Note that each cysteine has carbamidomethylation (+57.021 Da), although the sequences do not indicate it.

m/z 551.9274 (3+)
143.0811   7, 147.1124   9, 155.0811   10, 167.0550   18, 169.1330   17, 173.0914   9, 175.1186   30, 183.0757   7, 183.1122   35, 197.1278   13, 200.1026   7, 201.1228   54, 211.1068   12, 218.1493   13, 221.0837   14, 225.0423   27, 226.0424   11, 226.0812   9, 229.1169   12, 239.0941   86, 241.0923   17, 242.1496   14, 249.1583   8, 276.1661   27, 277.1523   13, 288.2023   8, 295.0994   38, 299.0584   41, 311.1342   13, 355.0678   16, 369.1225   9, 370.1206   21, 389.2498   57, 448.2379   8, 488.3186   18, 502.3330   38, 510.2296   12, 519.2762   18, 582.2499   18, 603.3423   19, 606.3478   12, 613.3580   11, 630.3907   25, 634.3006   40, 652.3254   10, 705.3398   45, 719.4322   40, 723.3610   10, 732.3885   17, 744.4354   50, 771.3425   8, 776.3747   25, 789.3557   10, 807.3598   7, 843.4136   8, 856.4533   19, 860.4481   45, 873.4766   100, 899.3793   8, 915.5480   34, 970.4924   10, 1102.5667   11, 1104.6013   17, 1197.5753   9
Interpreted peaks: 147.1124 [y1], 201.1228 [y2-NH3], 218.1493 [y2], 448.2379 [y4], 519.2762 [y5], 634.3006 [y6], 652.3254 [y14^2], 705.3398 [y7], 776.3747 [y8], 789.3557 [b8-H2O], 807.3598 [b8]
Top hit: EAQQALGSAAADATEAK with a sodium ion in place of a proton (+21.982 Da); the site is not settled
Estimated probability: 90%
Protein match: Laminin subunit gamma-1 (LAMC1, P11047)
Protein positions: 1407-1423
Taxon: Homo sapiens
Neutral mass: 1652.760 Da

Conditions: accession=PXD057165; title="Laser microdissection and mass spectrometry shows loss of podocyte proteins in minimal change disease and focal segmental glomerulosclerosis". Species: Homo sapiens. Recorded for this sample: material: kidney glomeruli (laser-microdissected, FFPE biopsy); clinical group: membranous nephropathy. The proteins were cleaved with trypsin. Acquisition instrument: Q Exactive.